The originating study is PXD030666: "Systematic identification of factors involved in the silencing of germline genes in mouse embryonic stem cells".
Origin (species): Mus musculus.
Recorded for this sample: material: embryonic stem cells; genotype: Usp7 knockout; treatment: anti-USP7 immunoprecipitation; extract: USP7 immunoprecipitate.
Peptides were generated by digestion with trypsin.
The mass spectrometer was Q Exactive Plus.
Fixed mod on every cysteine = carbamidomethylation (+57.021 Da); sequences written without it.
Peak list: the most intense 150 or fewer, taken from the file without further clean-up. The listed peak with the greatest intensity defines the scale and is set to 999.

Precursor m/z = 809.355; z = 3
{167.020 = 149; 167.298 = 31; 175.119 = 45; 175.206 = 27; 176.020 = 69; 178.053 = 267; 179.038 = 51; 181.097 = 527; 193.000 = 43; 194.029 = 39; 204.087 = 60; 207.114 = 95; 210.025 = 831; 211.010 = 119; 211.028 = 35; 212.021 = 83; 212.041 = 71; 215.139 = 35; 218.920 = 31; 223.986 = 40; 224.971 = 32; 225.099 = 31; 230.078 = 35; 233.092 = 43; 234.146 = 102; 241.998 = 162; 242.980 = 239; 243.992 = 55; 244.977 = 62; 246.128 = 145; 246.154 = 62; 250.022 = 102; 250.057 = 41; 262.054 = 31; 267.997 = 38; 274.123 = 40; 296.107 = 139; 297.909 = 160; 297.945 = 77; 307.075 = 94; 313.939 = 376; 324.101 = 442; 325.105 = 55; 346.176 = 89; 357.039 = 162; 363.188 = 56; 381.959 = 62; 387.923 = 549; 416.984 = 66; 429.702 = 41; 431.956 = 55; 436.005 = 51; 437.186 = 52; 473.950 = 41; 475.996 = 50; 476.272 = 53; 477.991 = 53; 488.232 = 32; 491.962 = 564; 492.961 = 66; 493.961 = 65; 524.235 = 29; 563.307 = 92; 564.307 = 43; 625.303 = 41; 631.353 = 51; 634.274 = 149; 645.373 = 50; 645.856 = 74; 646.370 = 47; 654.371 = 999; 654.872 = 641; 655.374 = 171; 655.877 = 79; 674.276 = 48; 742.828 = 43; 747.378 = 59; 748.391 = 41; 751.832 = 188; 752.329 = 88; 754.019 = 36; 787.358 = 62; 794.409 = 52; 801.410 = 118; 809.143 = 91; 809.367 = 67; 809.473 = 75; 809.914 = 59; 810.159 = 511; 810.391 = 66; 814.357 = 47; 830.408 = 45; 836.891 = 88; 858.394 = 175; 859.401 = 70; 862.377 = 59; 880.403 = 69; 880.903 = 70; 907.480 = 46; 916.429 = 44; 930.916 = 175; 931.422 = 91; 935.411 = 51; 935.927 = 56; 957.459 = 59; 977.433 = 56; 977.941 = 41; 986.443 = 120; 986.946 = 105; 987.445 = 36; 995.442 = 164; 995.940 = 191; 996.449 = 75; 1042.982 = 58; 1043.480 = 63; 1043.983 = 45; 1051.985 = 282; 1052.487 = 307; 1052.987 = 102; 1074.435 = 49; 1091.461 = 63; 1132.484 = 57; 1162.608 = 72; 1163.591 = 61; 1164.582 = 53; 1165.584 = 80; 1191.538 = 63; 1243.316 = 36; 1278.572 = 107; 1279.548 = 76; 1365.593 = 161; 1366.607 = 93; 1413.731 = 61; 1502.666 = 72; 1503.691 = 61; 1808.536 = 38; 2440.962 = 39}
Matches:
- YCIETSGIHSSGSMDTHSLESK - 0.99
Mods: only the fixed ones | Calculated mass: 2425.0526 Da | Intensity explained: 26% | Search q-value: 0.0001 | Source protein: Supervillin (Svil, Q8K4L3) | Protein positions: 75-96 | Precursor neutral mass: 2425.043 Da | Stretches of unproven order: Y1-C2, G7-I8, G12-S13, T16-H17, S21-K22
Fragment ions: 234.146: y2; 296.107: a2; 324.101: b2; 325.105: b2 M+1; 363.188: y3; 437.186: b3; 476.272: y4; 524.235: y9++; 563.307: y5; 564.307: y5 M+1; 742.828: y14-H2O++; 751.832: y14++; 752.329: y14++ M+1; 801.410: y7; 836.891: y16++; 880.403: y17++; 880.903: y17++ M+1; 916.429: y8; 930.916: y18++; 931.422: y18++ M+1; 986.443: y19-H2O++; 986.946: y19-H2O++ M+1; 987.445: y19-H2O++ M+2; 995.442: y19++; 995.940: y19++ M+1; 996.449: y19++ M+2; 1042.982: y20-H2O++; 1043.480: y20-H2O++ M+1; 1043.983: y20-H2O++ M+2; 1051.985: y20++; 1052.487: y20++ M+1; 1052.987: y20++ M+2; 1191.538: y11; 1278.572: y12; 1365.593: y13; 1366.607: y13 M+1; 1502.666: y14